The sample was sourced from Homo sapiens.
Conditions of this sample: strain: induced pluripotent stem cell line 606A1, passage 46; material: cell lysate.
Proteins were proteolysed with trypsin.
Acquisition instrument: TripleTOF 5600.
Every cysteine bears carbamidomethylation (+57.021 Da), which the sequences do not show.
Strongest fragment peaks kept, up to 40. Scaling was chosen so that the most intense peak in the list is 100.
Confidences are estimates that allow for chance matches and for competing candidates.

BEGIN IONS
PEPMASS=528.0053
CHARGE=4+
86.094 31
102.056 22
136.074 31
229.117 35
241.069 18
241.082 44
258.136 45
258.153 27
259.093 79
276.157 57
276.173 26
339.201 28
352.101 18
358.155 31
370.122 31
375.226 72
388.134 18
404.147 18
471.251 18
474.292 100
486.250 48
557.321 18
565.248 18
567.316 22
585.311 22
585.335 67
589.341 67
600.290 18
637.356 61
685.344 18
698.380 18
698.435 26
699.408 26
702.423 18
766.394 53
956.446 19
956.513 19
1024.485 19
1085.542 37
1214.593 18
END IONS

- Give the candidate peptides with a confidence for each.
  KVEEVLEEEEEEYVVEK - secure

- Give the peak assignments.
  {"276.16": "y2+", "375.23": "y3+", "474.29": "y4+", "637.36": "y5+", "766.39": "y6+", "1024.49": "y8+", "486.25": "b4+", "585.34": "b5+", "1085.54": "b9+", "1214.59": "b10+", "339.20": "b3-H2O+", "567.32": "b5-H2O+", "229.12": "int. VE", "241.08": "int. EE-H2O", "259.09": "int. EE", "388.13": "int. EEE", "86.09": "Imm-L/I", "102.06": "Imm-E", "136.07": "Imm-Y"}

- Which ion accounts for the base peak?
  mz=474.292; ion=y4+; description=the last 4 residues (VVEK), charge 1+

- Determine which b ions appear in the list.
  b4, b5, b9 and b10.

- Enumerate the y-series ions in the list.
  y2, y3, y4, y5, y6 and y8.

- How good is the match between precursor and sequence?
  The calculated m/z comes out at 528.0085, for an error of -6.1 ppm.